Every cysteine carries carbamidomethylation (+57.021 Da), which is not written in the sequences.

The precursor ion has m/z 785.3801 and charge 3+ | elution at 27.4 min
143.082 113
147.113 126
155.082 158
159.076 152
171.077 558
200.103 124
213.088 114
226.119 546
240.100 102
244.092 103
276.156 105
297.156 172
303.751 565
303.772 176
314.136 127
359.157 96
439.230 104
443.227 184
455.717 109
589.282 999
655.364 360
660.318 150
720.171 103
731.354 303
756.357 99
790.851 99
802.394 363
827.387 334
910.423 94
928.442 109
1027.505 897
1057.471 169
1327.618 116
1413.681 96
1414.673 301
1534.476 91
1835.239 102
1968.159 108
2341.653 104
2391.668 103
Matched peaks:
147.113 → y1 +K
276.156 → y2 +E
589.282 → y5 +PSE
660.318 → y6 +A
731.354 → y7 +A
802.394 → y8 +A
1027.505 → y10 +PQ
443.227 → b5
756.357 → b8 +PDT
827.387 → b9 +A
928.442 → b10 +T
1057.471 → b11 +E
1327.618 → b14 +QAA
297.156 → b3-H2O
910.423 → b10-H2O
455.717 → b10-H2O 2+
143.082 → int(AA)
200.103 → int(QA)
213.088 → int(PD)
226.119 → int(PQ)
244.092 → int(GEG)
314.136 → int(PDT)
359.157 → int(TEQ)
439.230 → int(PQAAA)
Suggested sequence: KGEGAPDTATEQAAPQAAAPSEEK [very high]
Mods: none; Molecular formula: C97H156N28O40; Calculated monoisotopic mass: 2353.1034 Da; Mass error: +6.4 ppm; Matched intensity: 64%; Cleavages seen: 12 of 23; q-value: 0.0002; Source protein: Neuromodulin (GAP43, A0A5F5PTB2); Taxon: Equus caballus; Neutral mass: 2353.118 Da; Order not shown by the fragments: K1-A5, P6-T8, Q12-A14, P15-Q16, P20-E22

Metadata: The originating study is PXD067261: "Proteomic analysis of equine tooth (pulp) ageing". This sample is of Equus caballus origin. Digestion of the proteins employed trypsin. Recorded on Q Exactive HF.